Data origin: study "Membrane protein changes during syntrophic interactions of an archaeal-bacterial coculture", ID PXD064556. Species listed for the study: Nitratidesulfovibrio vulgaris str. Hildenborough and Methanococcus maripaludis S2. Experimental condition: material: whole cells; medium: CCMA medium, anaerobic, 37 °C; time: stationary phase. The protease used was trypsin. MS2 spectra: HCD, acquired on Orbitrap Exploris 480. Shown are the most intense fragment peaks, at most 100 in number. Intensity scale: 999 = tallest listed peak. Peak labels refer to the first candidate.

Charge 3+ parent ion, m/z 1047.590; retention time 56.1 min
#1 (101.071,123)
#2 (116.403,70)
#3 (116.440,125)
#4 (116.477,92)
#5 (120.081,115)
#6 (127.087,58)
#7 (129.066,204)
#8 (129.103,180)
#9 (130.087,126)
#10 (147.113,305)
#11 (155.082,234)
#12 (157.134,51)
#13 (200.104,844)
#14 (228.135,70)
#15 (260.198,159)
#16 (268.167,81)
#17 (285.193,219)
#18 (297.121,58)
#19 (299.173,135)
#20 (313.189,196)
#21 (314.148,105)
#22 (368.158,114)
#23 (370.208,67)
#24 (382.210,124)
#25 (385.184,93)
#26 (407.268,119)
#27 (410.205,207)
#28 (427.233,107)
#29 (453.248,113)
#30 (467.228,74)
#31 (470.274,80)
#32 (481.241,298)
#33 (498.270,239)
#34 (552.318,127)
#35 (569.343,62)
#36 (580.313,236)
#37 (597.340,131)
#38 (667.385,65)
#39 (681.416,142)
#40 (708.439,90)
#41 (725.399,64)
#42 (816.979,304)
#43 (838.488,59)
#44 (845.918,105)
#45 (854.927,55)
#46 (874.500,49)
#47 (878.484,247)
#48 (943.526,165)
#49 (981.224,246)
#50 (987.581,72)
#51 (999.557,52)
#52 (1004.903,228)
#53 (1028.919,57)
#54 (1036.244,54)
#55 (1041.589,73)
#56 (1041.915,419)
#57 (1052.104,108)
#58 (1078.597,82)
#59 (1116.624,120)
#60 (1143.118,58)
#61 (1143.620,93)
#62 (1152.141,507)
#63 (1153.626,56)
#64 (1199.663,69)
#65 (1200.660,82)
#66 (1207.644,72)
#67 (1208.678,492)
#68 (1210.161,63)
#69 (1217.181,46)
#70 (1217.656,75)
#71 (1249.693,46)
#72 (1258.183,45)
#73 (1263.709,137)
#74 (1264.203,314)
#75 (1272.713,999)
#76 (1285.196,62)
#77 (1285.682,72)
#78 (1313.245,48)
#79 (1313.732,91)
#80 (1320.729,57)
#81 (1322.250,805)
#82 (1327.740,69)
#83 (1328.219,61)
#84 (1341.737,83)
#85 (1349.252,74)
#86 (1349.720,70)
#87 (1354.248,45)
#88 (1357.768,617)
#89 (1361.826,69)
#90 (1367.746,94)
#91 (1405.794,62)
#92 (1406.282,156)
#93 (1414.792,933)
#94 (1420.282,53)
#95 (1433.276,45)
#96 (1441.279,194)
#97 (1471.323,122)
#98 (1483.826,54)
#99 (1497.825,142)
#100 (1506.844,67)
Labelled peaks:
147.113,y1 +K
260.198,y2 +L
407.268,y3 +F
708.439,y6 +TTV
1361.826,y12
681.416,y12^2+
816.979,y14^2+ +RD
874.500,y15^2+ +D
987.581,y17^2+ +LI
1052.104,y18^2+ +E
1116.624,y19^2+ +E
1152.141,y20^2+ +A
1208.678,y21^2+ +I
1272.713,y22^2+ +Q
1322.250,y23^2+ +V
1357.768,y24^2+ +A
1414.792,y25^2+ +N
1471.323,y26^2+ +L
981.224,y26^3+
1506.844,y27^2+ +A
1004.903,y27^3+
129.066,b2 +GA
200.104,b3 +A
313.189,b4 +L
427.233,b5 +N
498.270,b6 +A
597.340,b7 +V
725.399,b8 +Q
838.488,b9 +I
1367.746,b26^2+
1441.279,b27^2+ +F
1497.825,b28^2+ +L
129.103,y1-18
130.087,y1-17
1143.620,y20-17^2+
1263.709,y22-18^2+
1264.203,y22-17^2+
1313.245,y23-18^2+
1313.732,y23-17^2+
1349.252,y24-17^2+
1405.794,y25-18^2+
1406.282,y25-17^2+
410.205,b5-17
481.241,b6-17
580.313,b7-17
101.071,a2
285.193,a4
470.274,a6
569.343,a7
1041.589,precursor-18^3+
1041.915,precursor-17^3+
228.135,int. LN
299.173,int. ALN
370.208,int. AALN
120.081,immonium F
Proposed sequence: GAALNAVQIAEELIDRDLVAVRDTTVFLK
Estimated confidence: 99%
Molecular formula: C139H234N38O44
Share of listed intensity explained: 77%
Cleavages seen: 18 of 28
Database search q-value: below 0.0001
Source protein: Aspartate-semialdehyde dehydrogenase (asd, Q726Q8)
Organism: Nitratidesulfovibrio vulgaris
Measured neutral mass: 3139.748 Da